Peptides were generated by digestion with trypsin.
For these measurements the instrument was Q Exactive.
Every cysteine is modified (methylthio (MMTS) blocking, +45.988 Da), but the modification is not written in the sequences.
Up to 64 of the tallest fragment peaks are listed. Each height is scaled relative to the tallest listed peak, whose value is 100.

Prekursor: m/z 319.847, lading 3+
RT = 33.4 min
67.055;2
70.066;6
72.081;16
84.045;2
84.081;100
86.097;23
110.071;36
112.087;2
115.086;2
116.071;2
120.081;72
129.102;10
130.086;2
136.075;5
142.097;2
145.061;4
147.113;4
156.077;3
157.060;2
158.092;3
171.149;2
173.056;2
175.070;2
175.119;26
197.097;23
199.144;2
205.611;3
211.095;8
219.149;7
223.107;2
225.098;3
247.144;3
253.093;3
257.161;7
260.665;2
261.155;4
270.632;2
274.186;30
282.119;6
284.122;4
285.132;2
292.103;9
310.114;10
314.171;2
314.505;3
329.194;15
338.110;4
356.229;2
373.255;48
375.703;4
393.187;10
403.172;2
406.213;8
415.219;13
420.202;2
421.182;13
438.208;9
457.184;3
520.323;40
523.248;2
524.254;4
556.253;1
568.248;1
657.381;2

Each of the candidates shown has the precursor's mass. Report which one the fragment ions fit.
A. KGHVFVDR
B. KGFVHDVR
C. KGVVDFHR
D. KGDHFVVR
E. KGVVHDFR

Choose D, KGDHFVVR. For the b and y ions, the match counts are 2 for A, 3 for B, 2 for C, 9 for D and 2 for E.

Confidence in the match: very strong
Peak identities: 72.081 [V immonium], 84.081 [K-NH3 immonium], 110.071 [H immonium], 112.087 [R-NH3 immonium], 120.081 [F immonium], 145.061 [internal-GD-CO], 158.092 [y1-NH3], 171.149 [internal-VV-CO], 173.056 [internal-GD], 175.119 [y1], 199.144 [internal-VV], 211.095 [b4-NH3(2+)], 219.149 [internal-FV-CO], 225.098 [internal-DH-CO], 247.144 [internal-FV], 253.093 [internal-DH], 257.161 [y2-NH3], 260.665 [y4(2+)], 274.186 [y2], 284.122 [b3-NH3], 285.132 [internal-HF], 310.114 [internal-GDH], 314.171 [p-NH3(3+)], 314.505 [p-NH3(3+) isotope], 329.194 [y5(2+)], 356.229 [y3-NH3], 373.255 [y3], 406.213 [y7-H2O(2+)], 415.219 [y7(2+)], 420.202 [b4-H2O], 421.182 [b4-NH3], 438.208 [b4], 457.184 [internal-GDHF], 520.323 [y4], 568.248 [b5-NH3], 657.381 [y5]